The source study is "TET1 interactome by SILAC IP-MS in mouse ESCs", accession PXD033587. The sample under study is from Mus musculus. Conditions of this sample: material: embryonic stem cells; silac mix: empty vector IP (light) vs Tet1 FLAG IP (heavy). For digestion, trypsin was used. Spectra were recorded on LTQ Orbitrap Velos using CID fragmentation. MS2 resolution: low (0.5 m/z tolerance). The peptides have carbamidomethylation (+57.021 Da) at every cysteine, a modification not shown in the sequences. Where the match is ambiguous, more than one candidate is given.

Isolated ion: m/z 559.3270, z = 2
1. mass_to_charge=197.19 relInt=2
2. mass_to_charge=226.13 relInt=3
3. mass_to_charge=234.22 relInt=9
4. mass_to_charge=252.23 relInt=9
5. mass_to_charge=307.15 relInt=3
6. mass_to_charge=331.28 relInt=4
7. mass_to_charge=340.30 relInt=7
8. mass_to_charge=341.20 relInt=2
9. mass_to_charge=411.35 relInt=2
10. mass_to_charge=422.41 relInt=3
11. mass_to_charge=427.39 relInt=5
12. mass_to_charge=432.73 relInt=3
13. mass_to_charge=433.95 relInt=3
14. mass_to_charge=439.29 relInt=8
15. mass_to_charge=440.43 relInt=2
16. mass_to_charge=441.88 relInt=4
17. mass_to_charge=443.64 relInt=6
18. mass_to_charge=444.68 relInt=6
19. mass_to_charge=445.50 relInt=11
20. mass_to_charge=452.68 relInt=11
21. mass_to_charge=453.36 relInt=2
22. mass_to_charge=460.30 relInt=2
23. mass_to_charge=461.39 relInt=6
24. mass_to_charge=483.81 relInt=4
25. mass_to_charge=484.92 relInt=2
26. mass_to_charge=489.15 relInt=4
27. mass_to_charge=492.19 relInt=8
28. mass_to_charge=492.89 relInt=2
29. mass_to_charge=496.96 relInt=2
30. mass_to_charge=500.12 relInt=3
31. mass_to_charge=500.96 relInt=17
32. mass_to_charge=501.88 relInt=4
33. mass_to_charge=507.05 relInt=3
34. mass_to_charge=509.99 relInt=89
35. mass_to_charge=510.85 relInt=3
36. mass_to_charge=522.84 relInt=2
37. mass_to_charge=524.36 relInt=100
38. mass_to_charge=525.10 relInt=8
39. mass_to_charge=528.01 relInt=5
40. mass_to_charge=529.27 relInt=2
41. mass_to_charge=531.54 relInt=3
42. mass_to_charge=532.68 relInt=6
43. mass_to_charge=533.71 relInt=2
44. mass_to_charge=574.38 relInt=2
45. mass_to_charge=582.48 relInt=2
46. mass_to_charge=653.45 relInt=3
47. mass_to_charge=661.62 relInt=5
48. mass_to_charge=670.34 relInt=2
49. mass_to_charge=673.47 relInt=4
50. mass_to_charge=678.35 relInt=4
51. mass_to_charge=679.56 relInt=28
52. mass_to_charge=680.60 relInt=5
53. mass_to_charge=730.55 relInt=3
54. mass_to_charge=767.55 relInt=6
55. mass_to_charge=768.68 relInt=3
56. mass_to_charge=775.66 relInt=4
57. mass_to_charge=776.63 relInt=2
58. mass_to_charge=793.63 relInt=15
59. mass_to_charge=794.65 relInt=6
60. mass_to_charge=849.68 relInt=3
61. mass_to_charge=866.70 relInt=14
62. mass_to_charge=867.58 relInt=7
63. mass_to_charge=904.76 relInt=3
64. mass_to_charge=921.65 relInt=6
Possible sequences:
1. VPQNPHGK(+8.01)PK(+8.01) - 99%
Modifications: a heavy SILAC label on K8 and a heavy SILAC label on K10 | Error: +1.8 ppm | Matched intensity: 45% | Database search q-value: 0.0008 | Protein: Nucleolin (Ncl, P09405) | Neutral mass: 1116.639 Da
Fragment assignments:
1. mass_to_charge=197.19 relInt=2 ann=b2
2. mass_to_charge=226.13 relInt=3 ann=?
3. mass_to_charge=234.22 relInt=9 ann=y2-18
4. mass_to_charge=252.23 relInt=9 ann=y2
5. mass_to_charge=307.15 relInt=3 ann=?
6. mass_to_charge=331.28 relInt=4 ann=?
7. mass_to_charge=340.30 relInt=7 ann=?
8. mass_to_charge=341.20 relInt=2 ann=?
9. mass_to_charge=411.35 relInt=2 ann=a4
10. mass_to_charge=422.41 relInt=3 ann=b4-17
11. mass_to_charge=427.39 relInt=5 ann=y4-18
12. mass_to_charge=432.73 relInt=3 ann=?
13. mass_to_charge=433.95 relInt=3 ann=?
14. mass_to_charge=439.29 relInt=8 ann=b4
15. mass_to_charge=440.43 relInt=2 ann=b4 13C
16. mass_to_charge=441.88 relInt=4 ann=?
17. mass_to_charge=443.64 relInt=6 ann=?
18. mass_to_charge=444.68 relInt=6 ann=?
19. mass_to_charge=445.50 relInt=11 ann=y4
20. mass_to_charge=452.68 relInt=11 ann=?
21. mass_to_charge=453.36 relInt=2 ann=?
22. mass_to_charge=460.30 relInt=2 ann=?
23. mass_to_charge=461.39 relInt=6 ann=?
24. mass_to_charge=483.81 relInt=4 ann=?
25. mass_to_charge=484.92 relInt=2 ann=?
26. mass_to_charge=489.15 relInt=4 ann=?
27. mass_to_charge=492.19 relInt=8 ann=?
28. mass_to_charge=492.89 relInt=2 ann=?
29. mass_to_charge=496.96 relInt=2 ann=?
30. mass_to_charge=500.12 relInt=3 ann=?
31. mass_to_charge=500.96 relInt=17 ann=?
32. mass_to_charge=501.88 relInt=4 ann=?
33. mass_to_charge=507.05 relInt=3 ann=?
34. mass_to_charge=509.99 relInt=89 ann=y9^2
35. mass_to_charge=510.85 relInt=3 ann=?
36. mass_to_charge=522.84 relInt=2 ann=?
37. mass_to_charge=524.36 relInt=100 ann=?
38. mass_to_charge=525.10 relInt=8 ann=?
39. mass_to_charge=528.01 relInt=5 ann=?
40. mass_to_charge=529.27 relInt=2 ann=?
41. mass_to_charge=531.54 relInt=3 ann=?
42. mass_to_charge=532.68 relInt=6 ann=?
43. mass_to_charge=533.71 relInt=2 ann=?
44. mass_to_charge=574.38 relInt=2 ann=?
45. mass_to_charge=582.48 relInt=2 ann=y5
46. mass_to_charge=653.45 relInt=3 ann=?
47. mass_to_charge=661.62 relInt=5 ann=?
48. mass_to_charge=670.34 relInt=2 ann=?
49. mass_to_charge=673.47 relInt=4 ann=b6
50. mass_to_charge=678.35 relInt=4 ann=?
51. mass_to_charge=679.56 relInt=28 ann=y6
52. mass_to_charge=680.60 relInt=5 ann=y6 13C
53. mass_to_charge=730.55 relInt=3 ann=b7
54. mass_to_charge=767.55 relInt=6 ann=?
55. mass_to_charge=768.68 relInt=3 ann=?
56. mass_to_charge=775.66 relInt=4 ann=?
57. mass_to_charge=776.63 relInt=2 ann=?
58. mass_to_charge=793.63 relInt=15 ann=y7
59. mass_to_charge=794.65 relInt=6 ann=y7 13C
60. mass_to_charge=849.68 relInt=3 ann=?
61. mass_to_charge=866.70 relInt=14 ann=b8
62. mass_to_charge=867.58 relInt=7 ann=b8 13C
63. mass_to_charge=904.76 relInt=3 ann=?
64. mass_to_charge=921.65 relInt=6 ann=y8